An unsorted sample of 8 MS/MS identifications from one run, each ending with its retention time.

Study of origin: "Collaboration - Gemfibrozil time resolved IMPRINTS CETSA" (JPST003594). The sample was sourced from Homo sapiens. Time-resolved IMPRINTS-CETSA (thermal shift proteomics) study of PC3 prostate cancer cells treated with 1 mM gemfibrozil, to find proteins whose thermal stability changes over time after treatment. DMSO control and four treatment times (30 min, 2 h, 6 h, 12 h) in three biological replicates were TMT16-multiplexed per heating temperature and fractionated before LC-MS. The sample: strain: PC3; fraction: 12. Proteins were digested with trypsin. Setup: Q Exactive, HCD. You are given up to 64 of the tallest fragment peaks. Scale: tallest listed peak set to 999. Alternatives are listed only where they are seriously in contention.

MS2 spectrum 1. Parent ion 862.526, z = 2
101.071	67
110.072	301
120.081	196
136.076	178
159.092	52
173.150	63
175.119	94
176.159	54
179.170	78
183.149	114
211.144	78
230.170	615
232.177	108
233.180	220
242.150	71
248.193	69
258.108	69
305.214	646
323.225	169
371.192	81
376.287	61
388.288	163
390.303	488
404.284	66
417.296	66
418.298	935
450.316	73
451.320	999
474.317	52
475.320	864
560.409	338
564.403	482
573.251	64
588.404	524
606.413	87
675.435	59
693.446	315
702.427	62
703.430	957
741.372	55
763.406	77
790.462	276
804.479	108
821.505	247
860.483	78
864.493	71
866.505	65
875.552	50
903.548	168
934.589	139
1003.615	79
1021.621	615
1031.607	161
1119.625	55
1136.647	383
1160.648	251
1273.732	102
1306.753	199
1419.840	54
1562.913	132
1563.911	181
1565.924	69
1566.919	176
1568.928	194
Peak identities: 101.07: Q immonium, 242.15: int(LQ), 258.11: int(QE), 305.21: cleaved tag, 371.19: int(LQE), 390.30: a1, 418.30: b1, 451.32: y1, 475.32: b2, 560.41: a3, 564.40: y2, 588.40: b3, 675.44: y3-H2O, 693.45: y3, 703.43: b4, 790.46: b5, 804.48: y4-NH3, 821.51: y4, 875.55: a6, 903.55: b6, 934.59: y5, 1003.62: y6-H2O, 1021.62: y6, 1031.61: b7, 1119.63: y7-NH3, 1136.65: y7, 1160.65: b8, 1273.73: b9, 1306.75: y9
Likeliest peptide: [TMTpro]-LGIN[Deamidated]SLQELK[TMTpro] (prob. 0.99)
RT: 60.5 min

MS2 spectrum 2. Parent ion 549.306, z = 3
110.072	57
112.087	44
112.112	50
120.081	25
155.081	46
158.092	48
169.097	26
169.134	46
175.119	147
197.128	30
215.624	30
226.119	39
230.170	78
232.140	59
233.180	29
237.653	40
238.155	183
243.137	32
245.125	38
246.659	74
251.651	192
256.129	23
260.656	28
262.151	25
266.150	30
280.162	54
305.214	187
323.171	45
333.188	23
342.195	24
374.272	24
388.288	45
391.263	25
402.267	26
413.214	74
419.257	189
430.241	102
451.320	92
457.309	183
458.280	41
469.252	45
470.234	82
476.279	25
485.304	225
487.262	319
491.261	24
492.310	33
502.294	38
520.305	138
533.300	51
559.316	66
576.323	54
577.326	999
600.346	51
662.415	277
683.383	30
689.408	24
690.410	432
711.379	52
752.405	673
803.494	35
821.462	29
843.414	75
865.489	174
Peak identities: 112.09: R-NH3 immonium, 155.08: int(GP), 158.09: y1-NH3, 169.10: int(PA), 169.13: int(T[Dehydrated]I-CO), 175.12: y1, 197.13: int(T[Dehydrated]I), 215.62: y4++, 226.12: int(GPA), 245.13: y2-NH3, 256.13: int(PAS), 262.15: y2, 305.21: cleaved tag, 333.19: y3, 342.20: y7++, 391.26: a1, 413.21: y4-NH3, 419.26: b1, 430.24: y4, 469.25: y5-H2O, 470.23: y5-NH3, 487.26: y5, 492.31: a2, 502.29: b2-H2O, 520.31: b2, 559.32: b3-H2O, 577.33: b3, 600.35: y6, 662.42: a4, 683.38: y7, 690.41: b4, 803.49: b5, 843.41: y8
Likeliest peptide: [TMTpro]-NTGIIC[Carbamidomethyl]T[Dehydrated]IGPASR (prob. 0.90)
RT: 46.4 min

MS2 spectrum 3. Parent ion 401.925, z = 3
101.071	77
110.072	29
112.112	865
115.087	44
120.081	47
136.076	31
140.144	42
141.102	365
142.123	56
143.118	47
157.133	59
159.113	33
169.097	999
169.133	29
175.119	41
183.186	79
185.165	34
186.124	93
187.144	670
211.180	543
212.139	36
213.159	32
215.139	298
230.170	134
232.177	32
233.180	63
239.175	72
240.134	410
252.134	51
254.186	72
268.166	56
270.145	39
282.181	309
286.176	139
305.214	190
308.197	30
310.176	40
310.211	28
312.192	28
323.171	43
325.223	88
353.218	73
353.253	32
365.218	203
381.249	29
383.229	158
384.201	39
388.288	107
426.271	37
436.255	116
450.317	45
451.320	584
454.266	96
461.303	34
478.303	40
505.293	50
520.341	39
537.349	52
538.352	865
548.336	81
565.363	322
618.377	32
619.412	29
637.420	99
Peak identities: 187.14: a2, 215.14: b2, 240.13: int(APA), 268.17: b3-H2O, 282.18: int(IAP), 286.18: b3, 305.21: cleaved tag, 310.21: y3-H2O++, 353.22: int(IAPA), 365.22: b4-H2O, 381.25: int(PALV), 383.23: b4, 426.27: a5, 436.26: b5-H2O, 451.32: y1, 454.27: b5, 520.34: y2-H2O, 538.35: y2, 619.41: y3-H2O, 637.42: y3
Likeliest peptide: TIAPALVSK[TMTpro] (prob. 0.99)
RT: 43.4 min

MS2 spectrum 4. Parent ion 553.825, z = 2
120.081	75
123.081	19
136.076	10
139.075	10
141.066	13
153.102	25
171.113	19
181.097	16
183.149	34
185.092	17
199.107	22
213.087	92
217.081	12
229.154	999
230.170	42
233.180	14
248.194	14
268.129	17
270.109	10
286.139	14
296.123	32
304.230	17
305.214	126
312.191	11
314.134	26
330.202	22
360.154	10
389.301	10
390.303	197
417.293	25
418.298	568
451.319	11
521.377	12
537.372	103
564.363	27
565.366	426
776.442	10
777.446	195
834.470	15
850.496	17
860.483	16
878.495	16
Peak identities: 120.08: F immonium, 171.11: int(TP-CO), 181.10: int(TP-H2O), 185.09: int(PD-CO), 199.11: int(TP), 213.09: int(PD), 217.08: int(DT), 229.15: y2, 296.12: int(PDT-H2O), 305.21: cleaved tag, 312.19: y3-H2O, 314.13: int(PDT), 330.20: y3, 360.15: int(FPD), 390.30: a1, 418.30: b1, 537.37: a2, 565.37: b2, 777.45: b4, 850.50: a5, 860.48: b5-H2O, 878.50: b5
Likeliest peptide: [TMTpro]-LFPDTPL (prob. 0.85) or none of these (prob. 0.15)
RT: 73.3 min

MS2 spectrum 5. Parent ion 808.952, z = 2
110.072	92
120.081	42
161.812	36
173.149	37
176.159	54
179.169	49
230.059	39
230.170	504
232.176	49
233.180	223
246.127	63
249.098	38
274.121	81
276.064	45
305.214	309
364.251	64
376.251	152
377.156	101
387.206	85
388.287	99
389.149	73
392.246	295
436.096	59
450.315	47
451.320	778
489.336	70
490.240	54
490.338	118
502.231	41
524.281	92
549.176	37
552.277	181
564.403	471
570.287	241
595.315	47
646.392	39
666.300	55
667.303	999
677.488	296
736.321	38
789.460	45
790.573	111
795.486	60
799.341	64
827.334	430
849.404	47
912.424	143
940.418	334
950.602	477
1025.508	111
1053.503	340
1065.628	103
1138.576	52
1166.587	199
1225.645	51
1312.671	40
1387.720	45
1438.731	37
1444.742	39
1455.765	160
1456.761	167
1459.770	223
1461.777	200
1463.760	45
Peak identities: 246.13: int(C[Carbamidomethyl]L-CO), 274.12: int(C[Carbamidomethyl]L), 276.06: int(C[Carbamidomethyl]N[Deamidated]), 305.21: cleaved tag, 364.25: a1, 387.21: int(C[Carbamidomethyl]LL), 389.15: int(N[Deamidated]C[Carbamidomethyl]L), 392.25: b1, 436.10: int(C[Carbamidomethyl]N[Deamidated]C[Carbamidomethyl]), 451.32: y1, 502.23: int(N[Deamidated]C[Carbamidomethyl]LL), 524.28: a2, 549.18: int(C[Carbamidomethyl]N[Deamidated]C[Carbamidomethyl]L), 552.28: b2, 564.40: y2, 667.30: b3, 677.49: y3, 790.57: y4, 799.34: a4, 827.33: b4, 912.42: a5, 940.42: b5, 950.60: y5, 1025.51: a6, 1053.50: b6, 1065.63: y6, 1166.59: b7
Likeliest peptide: [TMTpro]-SC[Carbamidomethyl]N[Deamidated]C[Carbamidomethyl]LLLK[TMTpro] (prob. 0.99)
RT: 52.1 min

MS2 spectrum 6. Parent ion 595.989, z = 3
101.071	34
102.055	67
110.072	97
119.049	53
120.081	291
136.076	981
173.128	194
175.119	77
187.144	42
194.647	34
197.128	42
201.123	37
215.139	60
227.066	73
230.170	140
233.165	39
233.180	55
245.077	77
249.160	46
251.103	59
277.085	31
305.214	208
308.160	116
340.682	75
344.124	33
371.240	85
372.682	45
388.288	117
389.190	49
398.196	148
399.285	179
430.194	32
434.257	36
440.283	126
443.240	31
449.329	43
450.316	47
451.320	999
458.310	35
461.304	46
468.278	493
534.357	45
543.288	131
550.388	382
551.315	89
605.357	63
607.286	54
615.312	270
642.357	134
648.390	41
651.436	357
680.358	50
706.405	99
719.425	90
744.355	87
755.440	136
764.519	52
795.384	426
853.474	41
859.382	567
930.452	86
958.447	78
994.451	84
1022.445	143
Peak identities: 102.06: E immonium, 136.08: Y immonium, 173.13: int(TV-CO), 187.14: int(LT-CO), 197.13: int(LT-H2O), 201.12: int(TV), 215.14: int(LT), 227.07: int(ED-H2O), 245.08: int(ED), 277.09: int(M[Oxidation]E), 305.21: cleaved tag, 440.28: a1, 451.32: y1, 468.28: b1, 550.39: y2, 551.32: b2-CH4SO, 615.31: b2, 651.44: y3, 680.36: b3-CH4SO, 744.36: b3, 764.52: y4, 795.38: b4-CH4SO, 859.38: b4, 958.45: b5-CH4SO, 994.45: a5, 1022.45: b5
Likeliest peptide: [TMTpro]-YM[Oxidation]EDYLTVK[TMTpro] (prob. 0.99)
RT: 51.2 min

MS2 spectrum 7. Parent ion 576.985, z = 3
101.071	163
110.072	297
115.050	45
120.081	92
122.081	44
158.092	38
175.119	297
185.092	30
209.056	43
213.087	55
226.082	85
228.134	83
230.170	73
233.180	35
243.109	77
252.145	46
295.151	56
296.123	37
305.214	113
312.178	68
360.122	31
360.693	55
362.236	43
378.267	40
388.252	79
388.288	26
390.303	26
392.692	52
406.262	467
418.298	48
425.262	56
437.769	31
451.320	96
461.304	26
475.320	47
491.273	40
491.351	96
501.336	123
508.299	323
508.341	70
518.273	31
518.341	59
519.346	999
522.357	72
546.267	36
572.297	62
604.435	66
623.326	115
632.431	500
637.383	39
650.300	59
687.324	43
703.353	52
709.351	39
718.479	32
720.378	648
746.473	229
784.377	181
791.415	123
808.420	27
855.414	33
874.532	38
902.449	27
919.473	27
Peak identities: 101.07: Q immonium, 110.07: H immonium, 158.09: y1-NH3, 175.12: y1, 185.09: int(PD-CO), 213.09: int(PD), 228.13: int(LN), 243.11: int(NQ), 295.15: y2-NH3, 305.21: cleaved tag, 312.18: y2, 360.12: int(PDM[Oxidation]), 360.69: y6-CH4SO++, 378.27: a1, 392.69: y6++, 406.26: b1, 425.26: y3, 491.35: a2, 501.34: b2-H2O, 508.30: y4-CH4SO, 519.35: b2, 572.30: y4, 604.44: a3, 623.33: y5-CH4SO, 632.43: b3, 687.32: y5, 718.48: a4, 720.38: y6-CH4SO, 746.47: b4, 784.38: y6, 791.42: y7-CH4SO, 855.41: y7, 874.53: b5, 919.47: y8-CH4SO
Likeliest peptide: [TMTpro]-TLLNQAPDM[Oxidation]LHR (prob. 0.99)
RT: 40.6 min

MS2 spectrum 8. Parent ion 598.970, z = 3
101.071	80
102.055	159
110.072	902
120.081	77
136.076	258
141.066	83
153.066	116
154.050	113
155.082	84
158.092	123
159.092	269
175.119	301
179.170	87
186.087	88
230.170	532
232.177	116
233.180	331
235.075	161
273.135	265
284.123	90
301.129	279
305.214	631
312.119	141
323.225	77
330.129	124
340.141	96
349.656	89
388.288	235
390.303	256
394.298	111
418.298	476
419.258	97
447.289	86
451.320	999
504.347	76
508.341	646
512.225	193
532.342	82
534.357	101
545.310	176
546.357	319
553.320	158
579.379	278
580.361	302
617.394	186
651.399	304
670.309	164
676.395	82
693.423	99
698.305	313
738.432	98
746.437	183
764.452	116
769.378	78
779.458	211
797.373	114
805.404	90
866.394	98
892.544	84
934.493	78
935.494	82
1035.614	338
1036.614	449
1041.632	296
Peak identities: 110.07: H immonium, 136.08: Y immonium, 159.09: W immonium, 273.14: a2, 301.13: b2, 305.21: cleaved tag, 340.14: b3-H2O, 349.66: b6++, 451.32: y1, 508.34: y2, 512.23: b5, 579.38: y3, 670.31: a6, 676.40: y4-NH3, 693.42: y4, 698.31: b6, 764.45: y5, 769.38: a7, 797.37: b7, 866.39: b8-H2O
Likeliest peptide: HYGPGWVSM[Oxidation]ANAGK[TMTpro] (prob. 0.99)
RT: 35.7 min